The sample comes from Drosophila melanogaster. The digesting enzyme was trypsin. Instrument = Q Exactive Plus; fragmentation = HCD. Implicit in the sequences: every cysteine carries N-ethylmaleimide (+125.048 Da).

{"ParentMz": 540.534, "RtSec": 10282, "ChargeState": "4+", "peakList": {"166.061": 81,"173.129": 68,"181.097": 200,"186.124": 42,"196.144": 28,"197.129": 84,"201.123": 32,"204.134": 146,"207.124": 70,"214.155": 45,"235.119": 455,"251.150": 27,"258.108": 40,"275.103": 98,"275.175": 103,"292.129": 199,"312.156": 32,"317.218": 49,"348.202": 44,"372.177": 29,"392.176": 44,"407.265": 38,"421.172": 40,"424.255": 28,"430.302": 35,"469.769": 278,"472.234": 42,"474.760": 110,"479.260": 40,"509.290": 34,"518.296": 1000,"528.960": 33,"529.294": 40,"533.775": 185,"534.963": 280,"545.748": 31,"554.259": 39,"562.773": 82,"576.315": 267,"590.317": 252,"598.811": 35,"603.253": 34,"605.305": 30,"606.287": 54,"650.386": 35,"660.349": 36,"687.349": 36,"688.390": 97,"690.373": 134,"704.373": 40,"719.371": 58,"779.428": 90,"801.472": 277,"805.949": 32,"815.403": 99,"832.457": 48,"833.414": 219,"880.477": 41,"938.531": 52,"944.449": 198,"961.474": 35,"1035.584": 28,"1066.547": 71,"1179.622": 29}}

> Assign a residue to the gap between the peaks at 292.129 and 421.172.
The residue mass of glutamate (E) is 129.043, which matches the gap of 129.043.

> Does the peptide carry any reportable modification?
No modification to report.

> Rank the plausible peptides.
YQEQPHLLDPHLEELLGK
Certainty: 99%

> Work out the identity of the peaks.
y2: 204.134
y3: 317.218
y4: 430.302
y6: 688.390
y7: 801.472
y8: 938.531
y8^2: 469.769
y9: 1035.584
y9^2: 518.296
y14^2: 805.949
b2: 292.129
b3: 421.172
b6^2: 392.176
b9^2: 562.773
y2-H2O: 186.124
y9-H2O^2: 509.290
b2-NH3: 275.103
b9-NH3^2: 554.259
int(PHL): 348.202
int(LEE): 372.177
int(HLLD): 479.260
int(PHLLD): 576.315
int(PHLEE): 606.287
int(PHLEEL): 719.371
Likely co-fragmented peptide: QLSLLGETEKDFLK [z=3] - y3 407.265, y5 650.386, y6 779.428, y7 880.477, y9 1066.547, y10 1179.622